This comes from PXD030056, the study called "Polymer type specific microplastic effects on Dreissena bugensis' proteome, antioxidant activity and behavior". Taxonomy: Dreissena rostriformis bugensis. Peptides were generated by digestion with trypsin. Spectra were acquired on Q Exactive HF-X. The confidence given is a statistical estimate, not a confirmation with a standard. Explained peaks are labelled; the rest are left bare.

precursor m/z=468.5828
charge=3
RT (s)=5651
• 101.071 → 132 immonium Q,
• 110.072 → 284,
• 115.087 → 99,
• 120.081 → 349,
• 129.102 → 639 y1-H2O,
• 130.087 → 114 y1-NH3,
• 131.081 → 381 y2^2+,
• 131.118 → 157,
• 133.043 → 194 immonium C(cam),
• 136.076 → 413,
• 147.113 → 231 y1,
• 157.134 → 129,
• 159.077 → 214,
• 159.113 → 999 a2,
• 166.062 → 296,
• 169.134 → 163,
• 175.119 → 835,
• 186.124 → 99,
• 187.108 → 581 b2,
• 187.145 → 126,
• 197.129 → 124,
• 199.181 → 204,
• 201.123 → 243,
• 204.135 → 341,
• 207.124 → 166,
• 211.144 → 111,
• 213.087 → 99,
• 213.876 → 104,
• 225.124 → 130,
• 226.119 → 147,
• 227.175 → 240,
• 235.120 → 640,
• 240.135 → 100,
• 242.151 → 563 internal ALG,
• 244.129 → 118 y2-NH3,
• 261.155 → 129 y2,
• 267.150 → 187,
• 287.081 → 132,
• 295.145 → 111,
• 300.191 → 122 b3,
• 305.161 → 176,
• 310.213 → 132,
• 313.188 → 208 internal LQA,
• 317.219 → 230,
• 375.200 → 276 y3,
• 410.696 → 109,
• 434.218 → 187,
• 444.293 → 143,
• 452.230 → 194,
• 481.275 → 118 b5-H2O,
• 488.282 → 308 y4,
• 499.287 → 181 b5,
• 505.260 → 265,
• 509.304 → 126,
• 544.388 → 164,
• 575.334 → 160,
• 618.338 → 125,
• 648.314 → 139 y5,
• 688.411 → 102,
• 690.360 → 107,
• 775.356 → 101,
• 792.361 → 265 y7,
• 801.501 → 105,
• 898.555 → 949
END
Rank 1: SVLQALGSC(+57.02)LNNK, 0.99
Molecular formula: C58H102N18O20S
Theoretical neutral mass: 1402.7238 Da
Bonds covered: 9 of 12
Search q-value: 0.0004
From protein: Serine hydroxymethyltransferase (DPMN_026357, A0A9D4RE75)
Position in protein: 59-71
Precursor neutral mass: 1402.727 Da
Residues whose order the peaks leave open: S1-V2, Q4-A5, G7-S8